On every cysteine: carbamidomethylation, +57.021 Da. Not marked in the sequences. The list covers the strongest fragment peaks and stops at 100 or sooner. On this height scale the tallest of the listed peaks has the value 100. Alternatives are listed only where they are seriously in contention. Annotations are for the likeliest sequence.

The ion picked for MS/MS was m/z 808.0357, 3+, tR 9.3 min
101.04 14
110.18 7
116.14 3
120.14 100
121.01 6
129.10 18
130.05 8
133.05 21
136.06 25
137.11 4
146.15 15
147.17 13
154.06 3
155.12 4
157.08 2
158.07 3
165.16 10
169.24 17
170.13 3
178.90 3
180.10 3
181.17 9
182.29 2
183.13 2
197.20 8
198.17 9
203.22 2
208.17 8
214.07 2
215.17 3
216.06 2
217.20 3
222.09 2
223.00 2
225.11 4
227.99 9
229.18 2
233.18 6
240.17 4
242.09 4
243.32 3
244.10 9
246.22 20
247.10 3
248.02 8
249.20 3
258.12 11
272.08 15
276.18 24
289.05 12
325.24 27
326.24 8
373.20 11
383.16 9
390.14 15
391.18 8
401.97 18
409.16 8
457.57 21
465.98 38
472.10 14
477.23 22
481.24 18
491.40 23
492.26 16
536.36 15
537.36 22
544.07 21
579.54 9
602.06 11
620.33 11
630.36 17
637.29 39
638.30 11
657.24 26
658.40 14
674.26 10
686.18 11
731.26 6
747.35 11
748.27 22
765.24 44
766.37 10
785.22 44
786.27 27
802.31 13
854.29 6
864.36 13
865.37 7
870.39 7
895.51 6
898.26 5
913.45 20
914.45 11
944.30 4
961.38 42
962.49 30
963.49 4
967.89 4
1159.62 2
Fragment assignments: 110.18 is immonium H; 120.14 is immonium F; 129.10 is y1-H2O; 136.06 is immonium Y; 258.12 is y2-H2O; 276.18 is y2; 373.20 is y3-NH3; 383.16 is y6^2; 390.14 is y3; 477.23 is y4; 481.24 is y8^2; 537.36 is b8^2; 544.07 is b4; 637.29 is y5; 638.30 is y5 13C; 657.24 is b5; 658.40 is b5 13C; 731.26 is b11^2; 765.24 is y6; 766.37 is y6 13C; 785.22 is b6; 786.27 is b6 13C; 802.31 is prec-H2O^3; 864.36 is y7; 865.37 is y7 13C; 913.45 is b7; 914.45 is b7 13C; 944.30 is y8-NH3; 961.38 is y8; 962.49 is y8 13C
Shortlist: {"YQDHLQQCLFQPVQCSNEK": "99%"}
Neutral mass: 2421.085 Da; Residues the ladder does not order: Y1-H4, L9-Q11, E18-K19

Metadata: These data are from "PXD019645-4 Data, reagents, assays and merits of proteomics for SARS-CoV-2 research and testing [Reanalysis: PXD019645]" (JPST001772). Proteins were subjected to digestion with trypsin. Measured on Orbitrap Fusion Lumos. Fragments were measured at unit resolution, so match them within 0.5 m/z.